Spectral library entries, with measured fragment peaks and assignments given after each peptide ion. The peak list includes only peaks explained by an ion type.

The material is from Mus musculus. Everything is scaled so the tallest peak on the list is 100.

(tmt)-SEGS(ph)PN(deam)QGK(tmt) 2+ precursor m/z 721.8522
Masse 230.171 Int. 100 [cleaved tag] | Masse 672.863 Int. 61 [precursor-H3PO4 2+] | Masse 572.289 Int. 56 [b4-H3PO4] | Masse 773.438 Int. 47 [y5] | Masse 561.357 Int. 41 [y3]
Masse 446.246 Int. 28 [b2] | Masse 433.298 Int. 26 [y2] | Masse 784.370 Int. 24 [b6-H3PO4] | Masse 376.276 Int. 18 [y1] | Masse 317.203 Int. 18 [b1]
Masse 503.267 Int. 16 [b3] | Masse 544.331 Int. 14 [y3-NH3] | Masse 418.251 Int. 13 [a2] | Masse 899.481 Int. 10 [y7-H3PO4] | Masse 289.208 Int. 9 [a1]
Masse 676.385 Int. 7 [y4] | Masse 912.428 Int. 6 [b7-H3PO4] | Masse 1028.527 Int. 6 [y8-H3PO4] | Masse 659.361 Int. 6 [y4-NH3] | Masse 543.347 Int. 5 [y3-H2O]
Masse 969.450 Int. 4 [b8-H3PO4] | Masse 475.272 Int. 3 [a3] | Masse 669.341 Int. 3 [b5-H3PO4]
Reliability: 0.99

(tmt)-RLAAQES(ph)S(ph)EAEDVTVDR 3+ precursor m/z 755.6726
Masse 230.171 Int. 100 [cleaved tag] | Masse 175.120 Int. 100 [y1] | Masse 589.331 Int. 54 [y5] | Masse 704.359 Int. 33 [y6] | Masse 553.368 Int. 30 [b3-NH3]
Masse 904.441 Int. 30 [y8] | Masse 833.403 Int. 28 [y7] | Masse 490.263 Int. 26 [y4] | Masse 624.405 Int. 26 [b4-NH3] | Masse 385.249 Int. 25 [b5 2+]
Masse 449.770 Int. 19 [b6 2+] | Masse 484.281 Int. 17 [b7-H3PO4 2+] | Masse 769.490 Int. 16 [b5] | Masse 273.120 Int. 15 [y2-NH3] | Masse 641.431 Int. 15 [b4]
Masse 482.330 Int. 14 [b2-NH3] | Masse 752.465 Int. 14 [b5-NH3] | Masse 193.640 Int. 13 [b1 2+] | Masse 112.087 Int. 12 [imm. R-NH3] | Masse 158.093 Int. 12 [y1-NH3]
Reliability: 0.99